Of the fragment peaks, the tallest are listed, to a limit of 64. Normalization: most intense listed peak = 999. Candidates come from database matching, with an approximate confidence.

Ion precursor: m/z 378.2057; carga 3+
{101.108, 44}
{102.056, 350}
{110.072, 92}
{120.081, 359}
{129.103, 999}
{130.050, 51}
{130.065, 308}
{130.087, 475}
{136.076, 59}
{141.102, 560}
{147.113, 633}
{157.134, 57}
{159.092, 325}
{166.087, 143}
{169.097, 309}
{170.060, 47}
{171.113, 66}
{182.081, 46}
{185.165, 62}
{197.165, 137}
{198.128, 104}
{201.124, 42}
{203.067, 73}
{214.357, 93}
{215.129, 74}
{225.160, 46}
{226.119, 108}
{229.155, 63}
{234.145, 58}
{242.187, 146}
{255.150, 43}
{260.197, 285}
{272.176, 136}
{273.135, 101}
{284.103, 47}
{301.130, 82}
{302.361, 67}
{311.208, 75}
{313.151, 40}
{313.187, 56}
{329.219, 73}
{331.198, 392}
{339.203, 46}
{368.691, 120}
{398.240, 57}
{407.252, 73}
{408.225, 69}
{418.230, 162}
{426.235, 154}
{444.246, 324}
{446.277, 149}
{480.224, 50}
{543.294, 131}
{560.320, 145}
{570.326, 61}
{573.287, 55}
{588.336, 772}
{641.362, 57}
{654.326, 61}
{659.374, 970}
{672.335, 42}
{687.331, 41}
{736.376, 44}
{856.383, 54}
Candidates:
  KISDENWIK (prob. 0.99)
Chemical formula: C51H81N13O16
Theoretical neutral mass: 1131.5924 Da
Error: +2.5 ppm
Intensity explained: 42%
Backbone bonds with an ion: 7 of 8
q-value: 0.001
Observed mass: 1131.595 Da
Order not shown by the fragments: K1-I2
Peaks accounted for: y1 at 147.11; y2 at 260.20; y3 at 446.28; y4 at 560.32; b2 at 242.19; b3 at 329.22; b4 at 444.25; b5 at 573.29; b6 at 687.33; y1-H2O at 129.10; y1-NH3 at 130.09; y3-NH3++ at 215.13; y4-NH3 at 543.29; y5-NH3 at 672.34; b2-NH3 at 225.16; b3-H2O at 311.21; b4-H2O at 426.24; b7-NH3 at 856.38; a1 at 101.11; immonium E at 102.06; immonium W at 159.09

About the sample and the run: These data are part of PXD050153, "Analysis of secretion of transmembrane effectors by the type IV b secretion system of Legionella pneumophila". The sample material stems from Legionella pneumophila. The enzyme used for digestion was trypsin. Instrument = Q Exactive; fragmentation = HCD.